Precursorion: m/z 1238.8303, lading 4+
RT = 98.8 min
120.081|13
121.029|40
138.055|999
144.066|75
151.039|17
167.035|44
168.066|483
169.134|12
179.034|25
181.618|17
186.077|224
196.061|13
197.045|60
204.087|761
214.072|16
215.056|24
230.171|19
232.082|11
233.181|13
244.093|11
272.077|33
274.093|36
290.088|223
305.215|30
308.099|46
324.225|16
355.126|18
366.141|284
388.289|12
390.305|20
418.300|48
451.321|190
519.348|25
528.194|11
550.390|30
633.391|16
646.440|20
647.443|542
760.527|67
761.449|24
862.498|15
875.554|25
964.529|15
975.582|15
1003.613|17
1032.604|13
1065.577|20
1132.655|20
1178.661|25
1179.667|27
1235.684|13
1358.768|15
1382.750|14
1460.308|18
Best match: not identified
Measured neutral mass: 4951.292 Da

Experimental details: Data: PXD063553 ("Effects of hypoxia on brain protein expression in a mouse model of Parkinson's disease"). Species: Mus musculus. Sample details: strain: C57BL/6J; material: substantia nigra; extract: phosphopeptide enrichment (Fe-NTA); method: TMTpro multiplex, Orbitrap LC-MS/MS; mixed conditions: alpha-synuclein monomer or preformed fibril injection, normoxia (21% oxygen) or hypoxia (11% oxygen). Proteolysis: trypsin. Spectra were acquired by HCD fragmentation.